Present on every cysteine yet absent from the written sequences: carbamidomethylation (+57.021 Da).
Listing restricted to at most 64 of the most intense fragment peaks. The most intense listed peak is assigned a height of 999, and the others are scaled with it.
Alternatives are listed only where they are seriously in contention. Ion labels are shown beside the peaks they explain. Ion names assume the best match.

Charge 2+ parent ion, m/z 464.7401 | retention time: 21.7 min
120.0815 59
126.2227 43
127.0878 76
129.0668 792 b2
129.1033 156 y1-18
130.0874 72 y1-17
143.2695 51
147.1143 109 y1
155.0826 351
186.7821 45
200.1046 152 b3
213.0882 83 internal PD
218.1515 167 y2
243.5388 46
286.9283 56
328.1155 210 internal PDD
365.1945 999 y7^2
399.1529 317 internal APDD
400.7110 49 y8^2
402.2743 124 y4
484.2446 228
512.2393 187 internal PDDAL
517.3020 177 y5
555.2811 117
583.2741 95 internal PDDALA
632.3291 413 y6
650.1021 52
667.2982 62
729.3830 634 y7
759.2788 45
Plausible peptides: {"GAAPDDALAK": "near certain, 99%"}
Modified residues: none | Theoretical neutral mass: 927.4662 Da | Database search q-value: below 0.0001 | Species: Trichoplusia ni | Measured neutral mass: 927.466 Da

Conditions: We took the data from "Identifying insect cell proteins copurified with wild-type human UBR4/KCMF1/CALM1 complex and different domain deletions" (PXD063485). Sample organism: Trichoplusia ni. Experimental condition: strain: High Five cells; material: purified recombinant human UBR4/KCMF1/CALM1 complex with copurified insect proteins; extract: HisTrap affinity and size-exclusion purification. enzyme=trypsin. Instrument and fragmentation method: Orbitrap Exploris 480, HCD.